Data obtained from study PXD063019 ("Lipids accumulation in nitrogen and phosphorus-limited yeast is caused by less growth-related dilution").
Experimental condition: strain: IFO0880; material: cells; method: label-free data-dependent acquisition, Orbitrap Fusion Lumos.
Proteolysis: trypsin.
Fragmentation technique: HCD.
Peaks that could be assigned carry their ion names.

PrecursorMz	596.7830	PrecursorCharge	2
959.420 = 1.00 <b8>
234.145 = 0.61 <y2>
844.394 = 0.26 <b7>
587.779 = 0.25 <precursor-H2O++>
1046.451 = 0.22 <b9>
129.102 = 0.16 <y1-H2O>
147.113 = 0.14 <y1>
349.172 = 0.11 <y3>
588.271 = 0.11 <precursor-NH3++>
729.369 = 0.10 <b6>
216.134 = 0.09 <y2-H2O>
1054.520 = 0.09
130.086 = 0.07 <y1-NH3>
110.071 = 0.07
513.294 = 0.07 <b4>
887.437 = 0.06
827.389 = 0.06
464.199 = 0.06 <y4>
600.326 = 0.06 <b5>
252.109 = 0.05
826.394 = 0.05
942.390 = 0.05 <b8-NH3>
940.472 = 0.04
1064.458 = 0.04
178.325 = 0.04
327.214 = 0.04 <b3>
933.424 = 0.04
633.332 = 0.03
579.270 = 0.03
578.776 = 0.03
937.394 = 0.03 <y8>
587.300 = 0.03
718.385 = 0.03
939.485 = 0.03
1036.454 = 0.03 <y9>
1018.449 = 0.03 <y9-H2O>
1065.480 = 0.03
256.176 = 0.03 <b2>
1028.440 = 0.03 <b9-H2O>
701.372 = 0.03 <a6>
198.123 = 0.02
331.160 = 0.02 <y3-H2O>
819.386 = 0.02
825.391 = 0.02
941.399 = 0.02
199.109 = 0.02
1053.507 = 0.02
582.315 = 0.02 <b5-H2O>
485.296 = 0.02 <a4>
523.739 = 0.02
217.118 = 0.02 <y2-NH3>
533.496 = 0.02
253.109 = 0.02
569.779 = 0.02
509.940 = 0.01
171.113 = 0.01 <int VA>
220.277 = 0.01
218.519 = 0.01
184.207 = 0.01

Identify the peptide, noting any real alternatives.
RVAWSEDDSK
Reliability: confident, 99%

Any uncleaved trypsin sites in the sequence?
1 skipped, after R1.

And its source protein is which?
Eukaryotic translation initiation factor 3 subunit I (FGENESH: predicted gene_14.185, A0A0K3CMA7, Rhodotorula toruloides), residues 98 to 107; it is shared, with other genes numbering 1.

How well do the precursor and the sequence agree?
Using the theoretical m/z of 596.7833, one obtains an error of -0.5 ppm.